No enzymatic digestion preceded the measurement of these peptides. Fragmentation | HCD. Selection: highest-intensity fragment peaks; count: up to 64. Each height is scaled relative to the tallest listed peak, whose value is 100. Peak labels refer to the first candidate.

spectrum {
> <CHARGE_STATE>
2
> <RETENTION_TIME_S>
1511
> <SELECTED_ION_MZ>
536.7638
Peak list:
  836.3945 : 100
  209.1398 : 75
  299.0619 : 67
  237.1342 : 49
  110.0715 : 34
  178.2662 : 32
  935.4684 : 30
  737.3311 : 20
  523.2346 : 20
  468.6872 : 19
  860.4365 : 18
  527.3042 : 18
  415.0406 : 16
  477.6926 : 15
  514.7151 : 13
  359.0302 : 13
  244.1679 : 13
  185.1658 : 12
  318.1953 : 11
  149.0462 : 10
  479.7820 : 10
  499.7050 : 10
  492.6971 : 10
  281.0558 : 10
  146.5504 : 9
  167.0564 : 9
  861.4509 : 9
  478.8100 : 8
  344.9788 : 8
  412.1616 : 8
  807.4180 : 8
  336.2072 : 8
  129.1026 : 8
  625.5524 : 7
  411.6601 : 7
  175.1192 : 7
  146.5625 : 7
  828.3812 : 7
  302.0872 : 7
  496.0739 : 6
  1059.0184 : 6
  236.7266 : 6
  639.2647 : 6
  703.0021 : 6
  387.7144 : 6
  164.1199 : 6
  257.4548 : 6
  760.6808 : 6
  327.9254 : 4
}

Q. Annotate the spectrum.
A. 110.0715 immonium H, 175.1192 y_1, 209.1398 a_2, 237.1342 b_2, 318.1953 b_3-H2O, 336.2072 b_3, 523.2346 y_5, 737.3311 y_7, 836.3945 y_8, 935.4684 y_9

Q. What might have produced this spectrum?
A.
- HVVVDACSSR 99%